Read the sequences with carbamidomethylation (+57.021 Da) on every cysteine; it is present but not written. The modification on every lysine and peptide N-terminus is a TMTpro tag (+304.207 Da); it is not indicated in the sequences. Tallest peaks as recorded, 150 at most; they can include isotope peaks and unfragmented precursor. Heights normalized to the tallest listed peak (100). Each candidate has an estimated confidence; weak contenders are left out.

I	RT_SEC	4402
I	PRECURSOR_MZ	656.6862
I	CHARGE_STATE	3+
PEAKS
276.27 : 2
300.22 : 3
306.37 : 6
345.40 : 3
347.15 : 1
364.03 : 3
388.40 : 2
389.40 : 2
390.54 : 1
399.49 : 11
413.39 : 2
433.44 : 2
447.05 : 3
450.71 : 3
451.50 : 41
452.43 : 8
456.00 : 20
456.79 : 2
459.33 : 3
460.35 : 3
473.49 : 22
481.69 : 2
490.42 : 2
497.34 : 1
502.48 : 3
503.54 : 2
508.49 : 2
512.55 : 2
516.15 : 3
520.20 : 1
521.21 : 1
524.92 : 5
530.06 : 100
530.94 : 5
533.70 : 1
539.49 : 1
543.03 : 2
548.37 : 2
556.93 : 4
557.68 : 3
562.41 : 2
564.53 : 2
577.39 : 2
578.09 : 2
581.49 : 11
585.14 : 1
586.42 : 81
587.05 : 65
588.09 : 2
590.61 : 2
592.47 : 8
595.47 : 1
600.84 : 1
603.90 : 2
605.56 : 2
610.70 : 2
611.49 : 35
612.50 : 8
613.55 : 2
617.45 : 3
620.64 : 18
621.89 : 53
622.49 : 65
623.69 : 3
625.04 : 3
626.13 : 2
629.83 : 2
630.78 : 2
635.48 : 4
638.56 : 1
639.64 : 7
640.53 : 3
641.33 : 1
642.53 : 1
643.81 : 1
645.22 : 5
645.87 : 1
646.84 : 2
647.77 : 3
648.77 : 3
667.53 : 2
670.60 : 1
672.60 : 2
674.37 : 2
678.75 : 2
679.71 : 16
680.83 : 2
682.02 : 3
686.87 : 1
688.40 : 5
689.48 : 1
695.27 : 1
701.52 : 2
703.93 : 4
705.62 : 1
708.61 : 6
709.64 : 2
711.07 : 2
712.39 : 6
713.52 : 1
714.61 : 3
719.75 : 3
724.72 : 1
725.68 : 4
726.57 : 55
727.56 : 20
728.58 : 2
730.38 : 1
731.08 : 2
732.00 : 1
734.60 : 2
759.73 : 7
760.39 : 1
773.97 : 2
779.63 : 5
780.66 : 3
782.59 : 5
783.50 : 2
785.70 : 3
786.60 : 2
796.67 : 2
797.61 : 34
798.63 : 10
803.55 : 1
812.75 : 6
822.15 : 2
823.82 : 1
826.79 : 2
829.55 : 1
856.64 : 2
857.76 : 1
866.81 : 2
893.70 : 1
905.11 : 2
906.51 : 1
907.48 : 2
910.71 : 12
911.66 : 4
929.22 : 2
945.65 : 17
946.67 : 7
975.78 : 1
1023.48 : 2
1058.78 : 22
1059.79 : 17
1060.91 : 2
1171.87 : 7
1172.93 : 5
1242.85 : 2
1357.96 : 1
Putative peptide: AYQDYILADCK - 0.99
PTMs: only the fixed ones
Calculated mass: 1967.0319 Da
Mass error: +2.4 ppm
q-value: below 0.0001
Protein match: SHC SH2 domain-binding protein 1 (SHCBP1, Q8NEM2)
Position in protein: 84-94
Taxon: Homo sapiens
Neutral mass: 1967.037 Da
Order not shown by the fragments: A1-Q3
Explained peaks: 306.37 is y2^2+ | 399.49 is y4^2+ | 451.50 is y1 | 452.43 is y1 isotope | 456.00 is y5^2+ | 473.49 is b5^2+ | 530.06 is b6^2+ | 586.42 is b7^2+ | 611.49 is y2 | 612.50 is y2 isotope | 621.89 is b8^2+ | 639.64 is a3 | 667.53 is b3 | 679.71 is b9^2+ | 708.61 is y3-H2O | 709.64 is y3-H2O isotope | 726.57 is y3 | 727.56 is y3 isotope | 779.63 is y4-H2O | 782.59 is b4 | 783.50 is b4 isotope | 797.61 is y4 | 798.63 is y4 isotope | 910.71 is y5 | 911.66 is y5 isotope | 945.65 is b5 | 946.67 is b5 isotope | 1058.78 is b6 | 1059.79 is b6 isotope | 1171.87 is b7 | 1172.93 is b7 isotope

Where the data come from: Organism(s): Homo sapiens. Proteins were digested with trypsin. Fragmentation mode: CID. Fragment masses are of low resolution, good to about 0.5 m/z.